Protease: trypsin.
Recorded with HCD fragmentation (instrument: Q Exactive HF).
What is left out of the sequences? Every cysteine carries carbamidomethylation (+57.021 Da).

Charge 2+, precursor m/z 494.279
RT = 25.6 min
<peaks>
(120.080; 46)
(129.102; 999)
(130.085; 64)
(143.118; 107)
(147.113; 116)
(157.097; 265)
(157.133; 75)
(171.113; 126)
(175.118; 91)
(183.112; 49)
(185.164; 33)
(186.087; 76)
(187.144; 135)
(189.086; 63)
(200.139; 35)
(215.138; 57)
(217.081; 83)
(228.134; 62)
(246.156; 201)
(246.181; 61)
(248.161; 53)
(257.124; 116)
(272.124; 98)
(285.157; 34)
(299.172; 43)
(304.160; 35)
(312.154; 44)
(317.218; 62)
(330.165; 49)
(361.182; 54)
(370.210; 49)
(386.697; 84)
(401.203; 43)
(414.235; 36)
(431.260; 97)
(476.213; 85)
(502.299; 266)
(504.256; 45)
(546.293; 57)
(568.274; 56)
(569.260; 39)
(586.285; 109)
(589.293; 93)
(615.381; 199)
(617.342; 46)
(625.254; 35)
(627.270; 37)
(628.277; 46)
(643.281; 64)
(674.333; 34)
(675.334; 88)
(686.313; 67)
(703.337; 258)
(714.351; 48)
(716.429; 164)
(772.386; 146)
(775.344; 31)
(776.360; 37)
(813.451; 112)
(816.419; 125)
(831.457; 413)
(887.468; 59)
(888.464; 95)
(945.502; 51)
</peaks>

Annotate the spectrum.
y1 +K (147.113); y2 +V (246.181); y3 +A (317.218); y4 +N (431.260); y5 +A (502.299); y6 +L (615.381); y7 +T (716.429); y8 +D (831.457); b2 +GV (157.097); b3 +D (272.124); y1-NH3 (130.085); y4-NH3 (414.235); y8-H2O (813.451); a2 (129.102); internal AV-CO (143.118); internal AV (171.113); internal AN (186.087); internal TL-CO (187.144); internal DT-CO (189.086); internal TL (215.138); internal DT (217.081); internal ANA (257.124); internal NAV (285.157); internal LAN (299.172); internal DTL-H2O (312.154); internal DTL (330.165); internal LANA (370.210); internal DTLA (401.203)

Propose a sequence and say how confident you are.
#1 GVDTLANAVK: 99%

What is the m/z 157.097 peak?
Peak at m/z 157.097, assigned b2: the first 2 residues (GV), charge 1+.

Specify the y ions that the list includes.
y1, y2, y3, y4, y5, y6, y7 and y8.

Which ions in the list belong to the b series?
b2 and b3.

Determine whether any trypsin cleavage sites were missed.
No missed sites.